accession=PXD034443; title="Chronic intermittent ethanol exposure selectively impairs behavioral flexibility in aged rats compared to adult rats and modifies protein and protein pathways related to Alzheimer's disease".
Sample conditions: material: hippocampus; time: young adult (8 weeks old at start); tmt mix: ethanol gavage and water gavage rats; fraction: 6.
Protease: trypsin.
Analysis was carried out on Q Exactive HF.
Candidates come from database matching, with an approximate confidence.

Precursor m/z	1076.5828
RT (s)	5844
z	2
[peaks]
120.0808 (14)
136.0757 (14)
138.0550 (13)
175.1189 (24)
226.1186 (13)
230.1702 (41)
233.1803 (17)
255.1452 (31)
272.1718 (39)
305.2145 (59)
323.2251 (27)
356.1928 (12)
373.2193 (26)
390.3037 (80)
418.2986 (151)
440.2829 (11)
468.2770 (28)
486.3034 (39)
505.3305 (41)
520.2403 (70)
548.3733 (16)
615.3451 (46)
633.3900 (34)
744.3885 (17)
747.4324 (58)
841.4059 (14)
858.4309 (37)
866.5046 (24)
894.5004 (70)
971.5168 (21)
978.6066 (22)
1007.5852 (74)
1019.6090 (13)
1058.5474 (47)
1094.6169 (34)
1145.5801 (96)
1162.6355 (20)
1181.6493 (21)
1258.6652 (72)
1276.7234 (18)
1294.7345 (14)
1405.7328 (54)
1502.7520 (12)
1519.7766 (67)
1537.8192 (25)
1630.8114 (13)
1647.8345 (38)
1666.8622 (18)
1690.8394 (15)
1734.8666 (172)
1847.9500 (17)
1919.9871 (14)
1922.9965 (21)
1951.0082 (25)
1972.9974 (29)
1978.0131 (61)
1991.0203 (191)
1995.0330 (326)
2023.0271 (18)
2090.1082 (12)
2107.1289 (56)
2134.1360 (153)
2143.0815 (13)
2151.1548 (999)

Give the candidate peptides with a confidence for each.
  [+304.2071]-ISQNFLSSINEEITPR	firm, 99%

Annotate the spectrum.
120.08 imm. F, 175.12 y1, 255.15 y2-NH3, 272.17 y2, 305.21 whole tag, 356.19 y3-NH3, 373.22 y3, 390.30 a1, 418.30 b1, 486.30 y4, 505.33 b2, 615.35 y5, 633.39 b3, 744.39 y6, 747.43 b4, 841.41 y7-NH3, 858.43 y7, 866.50 a5, 894.50 b5, 971.52 y8, 1007.59 b6, 1058.55 y9, 1094.62 b7, 1145.58 y10, 1181.65 b8, 1258.67 y11, 1276.72 b9-H2O, 1294.73 b9, 1405.73 y12, 1502.75 y13-NH3, 1519.78 y13, 1537.82 b11, 1630.81 y14-NH3, 1647.83 y14, 1666.86 b12, 1734.87 y15

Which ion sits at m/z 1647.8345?
The peak at m/z 1647.8345 belongs to y14, i.e. the last 14 residues (QNFLSSINEEITPR), charge 1+.

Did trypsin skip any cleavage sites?
No missed cleavages.